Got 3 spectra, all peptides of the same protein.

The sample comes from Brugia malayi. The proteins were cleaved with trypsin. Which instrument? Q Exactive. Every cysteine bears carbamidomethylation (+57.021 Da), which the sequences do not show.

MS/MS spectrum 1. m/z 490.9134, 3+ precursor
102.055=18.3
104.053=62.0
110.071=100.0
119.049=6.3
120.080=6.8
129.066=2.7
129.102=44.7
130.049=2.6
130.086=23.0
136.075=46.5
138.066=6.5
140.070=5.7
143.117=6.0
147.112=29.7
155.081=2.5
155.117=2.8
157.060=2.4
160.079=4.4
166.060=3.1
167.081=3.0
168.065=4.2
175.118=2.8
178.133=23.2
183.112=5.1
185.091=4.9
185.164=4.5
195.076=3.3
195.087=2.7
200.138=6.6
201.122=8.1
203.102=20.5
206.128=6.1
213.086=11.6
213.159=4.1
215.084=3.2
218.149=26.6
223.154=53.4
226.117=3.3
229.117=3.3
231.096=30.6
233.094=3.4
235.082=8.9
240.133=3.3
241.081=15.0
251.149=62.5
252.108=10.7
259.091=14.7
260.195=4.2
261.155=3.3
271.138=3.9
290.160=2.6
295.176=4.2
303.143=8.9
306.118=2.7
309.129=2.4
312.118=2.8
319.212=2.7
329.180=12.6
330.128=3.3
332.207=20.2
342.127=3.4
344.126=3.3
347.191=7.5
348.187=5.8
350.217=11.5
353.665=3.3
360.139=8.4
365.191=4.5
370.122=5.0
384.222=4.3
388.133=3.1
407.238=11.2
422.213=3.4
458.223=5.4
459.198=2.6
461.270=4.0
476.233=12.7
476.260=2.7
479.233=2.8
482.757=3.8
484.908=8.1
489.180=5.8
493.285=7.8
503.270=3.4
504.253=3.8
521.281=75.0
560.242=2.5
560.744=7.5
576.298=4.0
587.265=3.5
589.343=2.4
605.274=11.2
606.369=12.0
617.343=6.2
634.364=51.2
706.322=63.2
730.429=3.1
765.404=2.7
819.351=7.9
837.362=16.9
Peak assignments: 102.06 -> immonium E, 104.05 -> immonium M, 110.07 -> immonium H, 129.10 -> y1-H2O, 130.09 -> y1-NH3, 147.11 -> y1, 185.16 -> internal-LV-CO, 200.14 -> y2-H2O, 201.12 -> y2-NH3, 203.10 -> internal-TE-CO, 213.09 -> internal-TE-H2O, 213.16 -> internal-LV, 215.08 -> internal-MT-H2O, 218.15 -> y2, 223.15 -> a2, 231.10 -> internal-TE, 233.09 -> internal-MT, 241.08 -> internal-EE-H2O, 251.15 -> b2, 259.09 -> internal-EE, 271.14 -> internal-VGN, 303.14 -> y5++, 312.12 -> internal-EEA-H2O, 329.18 -> y3-H2O, 330.13 -> internal-EEA, 332.21 -> b3-H2O, 342.13 -> internal-TEE-H2O, 347.19 -> y3, 350.22 -> b3, 353.67 -> y6++, 360.14 -> internal-TEE, 370.12 -> internal-EEE-H2O, 384.22 -> internal-LVGN, 388.13 -> internal-EEE, 407.24 -> b4, 458.22 -> y4-H2O, 476.23 -> y4, 484.91 -> precursor-H2O+++, 489.18 -> internal-TEEE, 493.29 -> a5, 503.27 -> b5-H2O, 504.25 -> b5-NH3, 521.28 -> b5, 587.27 -> y5-H2O, 605.27 -> y5, 606.37 -> a6, 617.34 -> b6-NH3, 634.36 -> b6, 706.32 -> y6, 765.40 -> b7, 819.35 -> y7-H2O, 837.36 -> y7
ID: HLVGNIMTEEEAK
Probability: 99%
Also possible: -
Apparently also in the isolation window: GIHGEHSESAGGVYDISNK/4 at m/z 489.98, with 261.16 -> y2, 348.19 -> y3, 365.19 -> b4, 461.27 -> y4, 576.30 -> y5

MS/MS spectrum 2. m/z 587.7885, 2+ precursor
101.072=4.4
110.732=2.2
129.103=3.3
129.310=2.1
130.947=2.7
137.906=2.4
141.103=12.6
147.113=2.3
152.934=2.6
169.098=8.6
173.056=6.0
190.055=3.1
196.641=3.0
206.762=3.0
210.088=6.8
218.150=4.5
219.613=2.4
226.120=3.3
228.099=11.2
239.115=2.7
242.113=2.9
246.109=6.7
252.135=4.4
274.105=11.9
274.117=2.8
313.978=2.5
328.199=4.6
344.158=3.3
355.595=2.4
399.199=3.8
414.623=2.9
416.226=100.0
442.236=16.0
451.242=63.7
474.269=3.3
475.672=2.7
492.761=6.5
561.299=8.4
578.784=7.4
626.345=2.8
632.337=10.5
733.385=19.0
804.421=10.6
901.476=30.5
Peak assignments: 101.07 -> immonium Q, 129.10 -> y1-H2O, 141.10 -> internal-PA-CO, 147.11 -> y1, 169.10 -> internal-PA, 173.06 -> b2, 218.15 -> y2, 246.11 -> a3, 274.11 -> b3, 328.20 -> y3-H2O, 344.16 -> internal-SQQ, 442.24 -> y9-H2O++, 451.24 -> y9++, 474.27 -> y4, 492.76 -> y10-H2O++, 561.30 -> y5, 578.78 -> precursor-H2O++, 632.34 -> y6, 733.39 -> y7, 804.42 -> y8, 901.48 -> y9
ID: DGTPATASQQAK
Probability: 99%
Also possible: -

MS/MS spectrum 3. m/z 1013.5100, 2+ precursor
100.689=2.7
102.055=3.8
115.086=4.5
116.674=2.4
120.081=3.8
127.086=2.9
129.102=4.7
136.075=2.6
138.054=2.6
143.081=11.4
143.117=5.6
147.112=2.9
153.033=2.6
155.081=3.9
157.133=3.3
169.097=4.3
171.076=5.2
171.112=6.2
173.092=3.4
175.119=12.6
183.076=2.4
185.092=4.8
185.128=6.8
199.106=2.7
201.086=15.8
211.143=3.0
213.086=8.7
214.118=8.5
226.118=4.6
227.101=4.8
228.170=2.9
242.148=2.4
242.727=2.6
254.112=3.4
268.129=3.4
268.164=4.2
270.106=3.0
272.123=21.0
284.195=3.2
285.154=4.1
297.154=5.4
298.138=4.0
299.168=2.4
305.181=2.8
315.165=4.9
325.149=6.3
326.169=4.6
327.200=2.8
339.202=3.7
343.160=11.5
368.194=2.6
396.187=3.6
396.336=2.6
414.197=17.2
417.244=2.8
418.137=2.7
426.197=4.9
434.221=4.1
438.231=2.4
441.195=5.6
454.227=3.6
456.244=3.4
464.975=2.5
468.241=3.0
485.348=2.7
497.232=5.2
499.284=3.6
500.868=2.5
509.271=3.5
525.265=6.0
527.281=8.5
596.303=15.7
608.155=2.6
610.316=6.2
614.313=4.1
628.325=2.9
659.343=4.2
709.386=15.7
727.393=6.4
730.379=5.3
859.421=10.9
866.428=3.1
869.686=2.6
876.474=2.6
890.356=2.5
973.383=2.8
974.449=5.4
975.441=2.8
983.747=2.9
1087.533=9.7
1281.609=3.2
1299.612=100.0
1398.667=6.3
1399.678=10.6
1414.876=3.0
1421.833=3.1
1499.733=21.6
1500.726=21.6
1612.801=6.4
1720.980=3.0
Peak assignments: 102.06 -> immonium E, 115.09 -> internal-AA-CO, 143.08 -> internal-AA, 157.13 -> internal-AI-CO, 173.09 -> a2, 175.12 -> y1, 183.08 -> b2-H2O, 185.09 -> internal-PD-CO, 185.13 -> internal-AI, 201.09 -> b2, 213.09 -> internal-PD, 214.12 -> internal-AAA, 254.11 -> b3-H2O, 272.12 -> b3, 299.17 -> internal-NAI, 315.17 -> a4, 325.15 -> b4-H2O, 326.17 -> internal-PDI, 327.20 -> internal-AAAI, 343.16 -> b4, 396.19 -> b5-H2O, 414.20 -> b5, 417.24 -> y3, 441.20 -> internal-PDID, 499.28 -> a6, 509.27 -> b6-H2O, 527.28 -> b6, 610.32 -> b7-H2O, 628.33 -> b7, 659.34 -> y6, 709.39 -> b8-H2O, 727.39 -> b8, 730.38 -> y7, 859.42 -> y8, 974.45 -> y9, 1087.53 -> y10, 1281.61 -> y12-H2O, 1299.61 -> y12, 1398.67 -> y13, 1399.68 -> y13 M+1, 1499.73 -> y14, 1500.73 -> y14 M+1, 1612.80 -> y15
ID: AEAAAITVPDIDEAGNAIER
Probability: 99%
Also possible: -

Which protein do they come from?
BMA-CYC-1 (bma-cyc-1, A0A0K0IZY1).

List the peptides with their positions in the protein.
HLVGNIMTEEEAK (103-115), AEAAAITVPDIDEAGNAIER (116-135), DGTPATASQQAK (225-236).

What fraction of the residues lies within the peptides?
15%, that is 45 of 303 residues.